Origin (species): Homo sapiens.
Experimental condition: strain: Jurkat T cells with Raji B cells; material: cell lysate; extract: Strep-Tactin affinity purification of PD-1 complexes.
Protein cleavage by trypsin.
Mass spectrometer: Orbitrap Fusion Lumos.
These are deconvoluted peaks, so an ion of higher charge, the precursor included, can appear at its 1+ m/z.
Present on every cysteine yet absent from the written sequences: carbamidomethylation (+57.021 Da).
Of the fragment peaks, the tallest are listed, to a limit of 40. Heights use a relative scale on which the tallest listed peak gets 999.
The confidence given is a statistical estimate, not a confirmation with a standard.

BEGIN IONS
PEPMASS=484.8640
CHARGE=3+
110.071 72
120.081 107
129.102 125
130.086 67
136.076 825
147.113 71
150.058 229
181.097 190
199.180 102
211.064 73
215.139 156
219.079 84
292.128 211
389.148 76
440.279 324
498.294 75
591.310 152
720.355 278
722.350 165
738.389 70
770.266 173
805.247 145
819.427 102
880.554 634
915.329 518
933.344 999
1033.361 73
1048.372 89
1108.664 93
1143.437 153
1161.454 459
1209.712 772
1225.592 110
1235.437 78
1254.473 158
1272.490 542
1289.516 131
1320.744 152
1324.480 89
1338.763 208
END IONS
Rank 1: YQIDPDACFSAK with a calcium ion in place of two protons (+37.947 Da); the site is not settled
Reliability: 90%
Precursor neutral mass: 1451.570 Da
Identified fragments:
mz,ion
147.113,y1 +K
933.344,y8
1048.372,y9 +D
1161.454,y10 +I
1289.516,y11 +Q
292.128,b2 +YQ
770.266,b6
1235.437,b10
129.102,y1-H2O
130.086,y1-NH3
915.329,y8-H2O
1143.437,y10-H2O
1272.490,y11-NH3
120.081,F immonium
136.076,Y immonium